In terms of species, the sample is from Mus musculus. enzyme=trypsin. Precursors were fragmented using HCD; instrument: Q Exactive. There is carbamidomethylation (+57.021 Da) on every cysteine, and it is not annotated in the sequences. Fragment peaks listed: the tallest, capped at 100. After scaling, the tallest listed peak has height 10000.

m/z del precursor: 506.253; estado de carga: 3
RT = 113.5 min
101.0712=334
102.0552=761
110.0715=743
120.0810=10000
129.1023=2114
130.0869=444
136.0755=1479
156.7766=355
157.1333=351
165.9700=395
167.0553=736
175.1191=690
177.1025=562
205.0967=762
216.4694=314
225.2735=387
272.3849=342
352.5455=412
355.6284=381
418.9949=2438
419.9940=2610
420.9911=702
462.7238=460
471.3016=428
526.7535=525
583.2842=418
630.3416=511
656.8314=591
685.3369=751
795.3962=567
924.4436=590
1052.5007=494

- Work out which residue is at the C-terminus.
  The residue is arginine (R).

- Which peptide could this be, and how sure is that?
  FGFLQEFSKEER (99%)

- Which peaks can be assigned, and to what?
  * 101.07 = Q immonium
* 102.06 = E immonium
* 120.08 = F immonium
* 175.12 = y1
* 177.10 = a2
* 205.10 = b2
* 462.72 = y7^2+
* 526.75 = y8^2+
* 656.83 = y10^2+
* 685.34 = y11^2+
* 795.40 = y6
* 924.44 = y7
* 1052.50 = y8

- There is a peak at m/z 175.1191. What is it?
  m/z 175.1191 represents y1, namely the last residue (R), charge 1+.